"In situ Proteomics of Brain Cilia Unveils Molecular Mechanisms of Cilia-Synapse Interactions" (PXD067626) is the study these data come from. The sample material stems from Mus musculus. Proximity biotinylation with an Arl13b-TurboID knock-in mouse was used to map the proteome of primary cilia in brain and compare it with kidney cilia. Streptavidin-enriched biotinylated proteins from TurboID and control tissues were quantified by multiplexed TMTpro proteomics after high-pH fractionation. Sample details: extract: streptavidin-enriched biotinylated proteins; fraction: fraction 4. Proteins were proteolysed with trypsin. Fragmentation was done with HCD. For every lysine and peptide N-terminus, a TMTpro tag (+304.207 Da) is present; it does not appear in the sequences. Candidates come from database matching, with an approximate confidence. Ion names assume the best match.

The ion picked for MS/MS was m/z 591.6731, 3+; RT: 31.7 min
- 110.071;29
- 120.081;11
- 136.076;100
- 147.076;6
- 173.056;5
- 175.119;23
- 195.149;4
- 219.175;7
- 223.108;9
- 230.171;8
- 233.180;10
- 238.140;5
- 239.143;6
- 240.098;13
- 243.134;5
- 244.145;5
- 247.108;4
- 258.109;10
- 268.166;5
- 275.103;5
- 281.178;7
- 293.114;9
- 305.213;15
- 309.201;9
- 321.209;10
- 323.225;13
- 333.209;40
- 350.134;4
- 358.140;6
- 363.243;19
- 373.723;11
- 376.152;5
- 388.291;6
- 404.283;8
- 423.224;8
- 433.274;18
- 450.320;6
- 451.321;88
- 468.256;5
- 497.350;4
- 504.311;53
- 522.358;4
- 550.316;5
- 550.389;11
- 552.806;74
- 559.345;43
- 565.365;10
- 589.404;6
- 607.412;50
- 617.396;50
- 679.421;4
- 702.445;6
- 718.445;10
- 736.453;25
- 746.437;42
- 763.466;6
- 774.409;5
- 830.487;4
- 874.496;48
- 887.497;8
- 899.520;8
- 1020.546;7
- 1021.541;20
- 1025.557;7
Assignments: 136.076 (imm(Y)), 240.098 (EQ-18 internal), 243.134 (LE internal), 258.109 (EQ internal), 275.103 (YE-18 internal), 293.114 (YE internal), 305.213 (intact tag), 350.134 (YEG internal), 433.274 (b(1)), 451.321 (y(1)), 504.311 (b(2)), 550.389 (y(2)), 589.404 (a(3)), 607.412 (y(3)), 617.396 (b(3)), 718.445 (y(4)-18), 736.453 (y(4)), 746.437 (b(4)), 874.496 (b(5)), 899.520 (y(5))
Assignment: QALEQYEGVK 0.99
Formula: C67[13C]14H131N15[15N]4O24; Share of listed intensity explained: 53%; Bonds covered: 9 of 9; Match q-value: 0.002; Source protein: Switch-associated protein 70 (Swap70, Q6A028); Location: 512-521; Organism: Mus musculus; Measured neutral mass: 1771.997 Da; Order not shown by the fragments: none